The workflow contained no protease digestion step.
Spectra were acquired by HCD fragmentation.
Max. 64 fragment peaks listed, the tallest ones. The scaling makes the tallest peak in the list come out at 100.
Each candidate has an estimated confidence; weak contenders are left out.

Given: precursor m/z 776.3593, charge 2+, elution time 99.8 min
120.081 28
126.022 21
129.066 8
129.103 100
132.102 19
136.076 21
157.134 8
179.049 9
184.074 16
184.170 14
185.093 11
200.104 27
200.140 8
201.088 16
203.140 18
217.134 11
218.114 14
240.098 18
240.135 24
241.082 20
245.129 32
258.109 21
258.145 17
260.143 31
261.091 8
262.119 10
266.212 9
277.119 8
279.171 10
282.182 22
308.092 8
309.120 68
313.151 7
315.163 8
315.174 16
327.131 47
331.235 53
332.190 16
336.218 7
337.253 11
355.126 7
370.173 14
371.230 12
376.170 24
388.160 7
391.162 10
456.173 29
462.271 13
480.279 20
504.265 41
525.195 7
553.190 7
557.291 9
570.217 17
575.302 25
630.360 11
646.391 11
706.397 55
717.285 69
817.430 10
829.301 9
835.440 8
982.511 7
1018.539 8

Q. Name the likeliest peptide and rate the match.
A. [Gln->pyro-Glu]-QSQENFEPFMKAI
Probability: 99%
Other candidates: none

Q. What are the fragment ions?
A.
120.081 imm(F)
132.102 y1
203.140 y2
309.120 b3-H2O
327.131 b3
331.235 y3
376.170 internal-PFM
391.162 internal-ENF
456.173 b4
462.271 y4
504.265 internal-PFMK
553.190 b5-NH3
570.217 b5
575.302 internal-PFMKA
706.397 y6
717.285 b6
817.430 y7-H2O
829.301 b7-NH3
835.440 y7
982.511 y8